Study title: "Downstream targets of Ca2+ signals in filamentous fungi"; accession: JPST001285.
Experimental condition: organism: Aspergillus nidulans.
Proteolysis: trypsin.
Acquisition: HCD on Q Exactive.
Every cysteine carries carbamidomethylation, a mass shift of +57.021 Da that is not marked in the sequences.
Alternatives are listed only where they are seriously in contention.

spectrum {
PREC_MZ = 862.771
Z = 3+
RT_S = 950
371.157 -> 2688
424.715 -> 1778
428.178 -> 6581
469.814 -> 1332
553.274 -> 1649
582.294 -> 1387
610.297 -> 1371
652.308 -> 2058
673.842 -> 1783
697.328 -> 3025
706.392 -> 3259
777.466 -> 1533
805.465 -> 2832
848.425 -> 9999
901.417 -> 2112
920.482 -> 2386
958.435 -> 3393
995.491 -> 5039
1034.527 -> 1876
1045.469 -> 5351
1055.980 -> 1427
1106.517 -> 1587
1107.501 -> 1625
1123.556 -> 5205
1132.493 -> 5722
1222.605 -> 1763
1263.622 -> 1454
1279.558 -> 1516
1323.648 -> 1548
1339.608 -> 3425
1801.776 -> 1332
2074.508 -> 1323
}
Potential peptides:
1) RTFTTVVDNQTTVQFPVYQGER, highly likely
Theoretical neutral mass: 2585.2874 Da; Matched intensity: 49%; Bonds covered: 10 of 21; Measured neutral mass: 2585.291 Da
Ion assignments:
652.308  y5
848.425  y7
424.715  y7²⁺
995.491  y8
1123.556  y9
1222.605  y10
1323.648  y11
706.392  b6
805.465  b7
920.482  b8
1034.527  b9
1263.622  b11
1106.517  y9-NH3
553.274  y9-H2O²⁺
673.842  b12-H2O²⁺